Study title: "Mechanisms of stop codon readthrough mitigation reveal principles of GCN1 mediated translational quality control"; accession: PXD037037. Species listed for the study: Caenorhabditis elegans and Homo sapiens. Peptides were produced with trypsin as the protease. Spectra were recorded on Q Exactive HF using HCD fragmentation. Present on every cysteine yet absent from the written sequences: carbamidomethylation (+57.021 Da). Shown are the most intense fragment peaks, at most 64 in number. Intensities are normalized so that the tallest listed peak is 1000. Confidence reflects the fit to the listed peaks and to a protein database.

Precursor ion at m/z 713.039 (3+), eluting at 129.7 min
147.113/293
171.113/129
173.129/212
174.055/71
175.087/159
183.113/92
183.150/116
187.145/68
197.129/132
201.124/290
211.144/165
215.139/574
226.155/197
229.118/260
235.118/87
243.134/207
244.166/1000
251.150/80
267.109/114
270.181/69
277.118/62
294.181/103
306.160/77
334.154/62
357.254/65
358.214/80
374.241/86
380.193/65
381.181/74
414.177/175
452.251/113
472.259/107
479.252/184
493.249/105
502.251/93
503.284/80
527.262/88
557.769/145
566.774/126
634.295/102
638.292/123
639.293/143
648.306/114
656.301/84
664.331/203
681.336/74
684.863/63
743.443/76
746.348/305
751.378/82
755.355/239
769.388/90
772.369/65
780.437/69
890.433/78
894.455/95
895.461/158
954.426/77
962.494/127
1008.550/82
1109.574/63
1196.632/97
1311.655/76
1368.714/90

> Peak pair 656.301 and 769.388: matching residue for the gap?
Gap of 113.087 observed, consistent with residue mass 113.084 for leucine or isoleucine (L/I).

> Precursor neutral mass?
Evaluating 3 × (m/z − 1.00728) gives 2136.095 Da.

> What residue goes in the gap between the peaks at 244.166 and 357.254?
The distance between the peaks is 113.088, which fits the residue mass of leucine or isoleucine (L/I), 113.084.

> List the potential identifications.
ELFEHLPHEYVDVATLPK, probability 99%

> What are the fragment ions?
y(1)	147.11
y(2)	244.17
y(3)	357.25
y(9)^2+	503.28
y(12)	1368.71
y(12)^2+	684.86
b(2)	243.13
b(5)	656.30
b(6)	769.39
b(8)^2+	502.25
b(9)^2+	566.77
b(10)^2+	648.31
b(12)^2+	755.36
y(2)-H2O	226.16
b(5)-H2O	638.29
b(6)-H2O	751.38
b(8)-H2O^2+	493.25
b(9)-H2O^2+	557.77
b(12)-H2O^2+	746.35
a(2)	215.14
internal VA	171.11
internal LP-CO	183.15
internal LP	211.14
internal PH	235.12
internal HL	251.15
internal EH	267.11
internal FE	277.12
internal EHL	380.19
internal FEH	414.18
internal LFEH	527.26

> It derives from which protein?
Saccharopine dehydrogenase (aass-1, U4PFH6, Caenorhabditis elegans), residues 239 to 256.

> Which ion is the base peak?
The ion y(2) accounts for m/z 244.166: the last 2 residues (PK), charge 1+.